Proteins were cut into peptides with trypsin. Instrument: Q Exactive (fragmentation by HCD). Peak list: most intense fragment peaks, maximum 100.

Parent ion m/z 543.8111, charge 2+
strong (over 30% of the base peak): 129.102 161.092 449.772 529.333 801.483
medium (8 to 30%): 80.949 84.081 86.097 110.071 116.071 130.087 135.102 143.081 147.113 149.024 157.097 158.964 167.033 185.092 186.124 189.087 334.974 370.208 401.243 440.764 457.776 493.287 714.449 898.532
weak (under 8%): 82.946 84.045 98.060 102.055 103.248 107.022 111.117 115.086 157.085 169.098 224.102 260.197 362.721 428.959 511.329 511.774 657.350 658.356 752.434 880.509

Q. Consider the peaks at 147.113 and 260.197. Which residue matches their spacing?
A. Gap 113.084: leucine or isoleucine (L/I), residue mass 113.084.

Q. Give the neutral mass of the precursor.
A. 1085.608 Da, obtained as 2 × (m/z − 1.00728).

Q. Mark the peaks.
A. 147.11 = y1+ | 260.20 = y2+ | 529.33 = y5+ | 714.45 = y7+ | 801.48 = y8+ | 401.24 = y8++ | 898.53 = y9+ | 449.77 = y9++ | 493.29 = y10++ | 189.09 = b2+ | 129.10 = y1-H2O+ | 130.09 = y1-NH3+ | 511.33 = y5-H2O+ | 440.76 = y9-H2O++ | 161.09 = a2+ | 157.10 = internal-SP-CO | 169.10 = internal-PA | 185.09 = internal-SP | 186.12 = internal-GK | 370.21 = internal-PSGK | 84.08 = K-NH3 immonium | 86.10 = L/I immonium

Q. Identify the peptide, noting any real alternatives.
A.
1. TSPSGKPATLK [99%]

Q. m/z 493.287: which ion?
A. The ion at m/z 493.287 is y10++, corresponding to the last 10 residues (SPSGKPATLK), charge 2+.

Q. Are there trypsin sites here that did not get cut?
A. No missed sites.

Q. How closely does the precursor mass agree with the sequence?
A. By calculation the m/z is 543.8113, which means an error of -0.4 ppm.

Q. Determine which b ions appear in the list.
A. b2.